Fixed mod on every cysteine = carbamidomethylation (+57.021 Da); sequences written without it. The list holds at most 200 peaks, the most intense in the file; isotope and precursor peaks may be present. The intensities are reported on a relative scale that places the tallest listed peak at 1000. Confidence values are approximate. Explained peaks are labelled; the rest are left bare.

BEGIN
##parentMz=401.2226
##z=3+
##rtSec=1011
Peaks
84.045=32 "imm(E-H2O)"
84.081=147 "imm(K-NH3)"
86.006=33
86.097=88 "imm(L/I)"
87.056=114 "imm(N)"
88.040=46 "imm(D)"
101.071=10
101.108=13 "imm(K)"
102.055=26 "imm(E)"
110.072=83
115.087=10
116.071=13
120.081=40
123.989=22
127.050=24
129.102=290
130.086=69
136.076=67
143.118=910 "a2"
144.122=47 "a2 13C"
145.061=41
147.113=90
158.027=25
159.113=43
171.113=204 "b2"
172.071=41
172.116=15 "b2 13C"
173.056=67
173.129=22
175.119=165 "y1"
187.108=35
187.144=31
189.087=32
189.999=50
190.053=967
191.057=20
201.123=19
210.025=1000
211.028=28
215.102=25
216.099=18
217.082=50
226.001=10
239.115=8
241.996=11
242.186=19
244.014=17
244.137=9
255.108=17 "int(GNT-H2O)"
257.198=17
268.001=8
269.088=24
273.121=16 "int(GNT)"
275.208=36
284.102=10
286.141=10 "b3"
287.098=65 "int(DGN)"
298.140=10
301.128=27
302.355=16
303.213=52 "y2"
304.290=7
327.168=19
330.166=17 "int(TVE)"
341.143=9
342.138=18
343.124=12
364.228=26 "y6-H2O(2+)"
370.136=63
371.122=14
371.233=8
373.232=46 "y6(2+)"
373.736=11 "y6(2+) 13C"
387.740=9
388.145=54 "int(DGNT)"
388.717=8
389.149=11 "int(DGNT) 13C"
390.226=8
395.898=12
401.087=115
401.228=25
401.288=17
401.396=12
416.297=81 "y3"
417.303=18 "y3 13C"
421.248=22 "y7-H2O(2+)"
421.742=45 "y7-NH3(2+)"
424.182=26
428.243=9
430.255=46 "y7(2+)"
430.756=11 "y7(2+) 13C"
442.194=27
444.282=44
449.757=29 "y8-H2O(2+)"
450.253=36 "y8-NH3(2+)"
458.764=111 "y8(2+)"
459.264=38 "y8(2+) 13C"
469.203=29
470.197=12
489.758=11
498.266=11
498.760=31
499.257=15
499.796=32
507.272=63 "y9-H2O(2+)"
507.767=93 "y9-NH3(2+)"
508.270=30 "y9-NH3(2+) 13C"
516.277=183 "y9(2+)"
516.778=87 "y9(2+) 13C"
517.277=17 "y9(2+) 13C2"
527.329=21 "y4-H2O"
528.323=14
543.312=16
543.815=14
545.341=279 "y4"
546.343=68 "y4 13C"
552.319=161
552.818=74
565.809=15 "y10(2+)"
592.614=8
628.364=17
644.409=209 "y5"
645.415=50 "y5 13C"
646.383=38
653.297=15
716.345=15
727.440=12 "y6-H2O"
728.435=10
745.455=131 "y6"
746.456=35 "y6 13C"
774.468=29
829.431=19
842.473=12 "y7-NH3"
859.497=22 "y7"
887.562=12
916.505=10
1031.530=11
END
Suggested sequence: AVDGNTVELKR
Estimated probability: 99%
Chemical formula: C50H88N16O18
Theoretical neutral mass: 1200.6463 Da
Bond coverage: 10 of 10
Source protein: Heterogeneous nuclear ribonucleoprotein A0 (HNRNPA0, Q13151)
Position in protein: 71-81
Measured neutral mass: 1200.646 Da
Termini: one end was not made by the enzyme

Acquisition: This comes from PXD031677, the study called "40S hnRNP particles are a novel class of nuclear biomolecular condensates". In terms of species, the sample is from Homo sapiens. Enzymatic digestion was performed using trypsin.